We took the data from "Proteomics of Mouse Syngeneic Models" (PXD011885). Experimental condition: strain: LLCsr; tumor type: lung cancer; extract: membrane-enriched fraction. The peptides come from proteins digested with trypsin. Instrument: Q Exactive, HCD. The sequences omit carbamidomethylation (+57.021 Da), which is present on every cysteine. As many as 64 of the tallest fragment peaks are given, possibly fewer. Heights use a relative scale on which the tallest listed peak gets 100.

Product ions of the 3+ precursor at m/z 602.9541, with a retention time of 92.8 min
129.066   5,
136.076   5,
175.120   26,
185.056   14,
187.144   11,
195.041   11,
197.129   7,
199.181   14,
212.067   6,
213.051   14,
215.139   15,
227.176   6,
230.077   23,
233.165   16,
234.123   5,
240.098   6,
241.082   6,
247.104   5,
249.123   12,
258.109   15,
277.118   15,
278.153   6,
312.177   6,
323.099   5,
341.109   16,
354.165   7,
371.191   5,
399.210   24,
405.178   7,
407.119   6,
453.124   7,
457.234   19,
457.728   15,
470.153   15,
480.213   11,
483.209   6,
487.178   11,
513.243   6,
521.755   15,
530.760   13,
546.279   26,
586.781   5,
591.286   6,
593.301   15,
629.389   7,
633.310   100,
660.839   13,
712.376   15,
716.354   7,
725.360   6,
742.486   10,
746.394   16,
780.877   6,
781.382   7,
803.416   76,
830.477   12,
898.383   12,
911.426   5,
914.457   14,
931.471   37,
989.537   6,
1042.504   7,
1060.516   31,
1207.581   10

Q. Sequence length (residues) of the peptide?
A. Peptide length = 15 residues.

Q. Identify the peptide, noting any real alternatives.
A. DNQELFEQGLSFSHR
Certainty: confident, 99%
Close rivals: none found

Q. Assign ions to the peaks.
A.
y1+: 175.120
y2+: 312.177
y3+: 399.210
y4+: 546.279
y5+: 633.310
y6+: 746.394
y7+: 803.416
y8+: 931.471
y9+: 1060.516
y9++: 530.760
y10+: 1207.581
y11++: 660.839
y12++: 725.360
b2+: 230.077
b4+: 487.178
y8-H2O++: 457.234
y8-NH3++: 457.728
y9-H2O+: 1042.504
y9-H2O++: 521.755
y12-H2O++: 716.354
y13-NH3++: 780.877
b2-H2O+: 212.067
b2-NH3+: 213.051
b3-NH3+: 341.109
b4-NH3+: 470.153
int. QE-H2O: 240.098
int. FE-CO: 249.123
int. QE: 258.109
int. FE: 277.118
int. QEL: 371.191
int. FEQ: 405.178
y13-NH3++ iso1: 781.382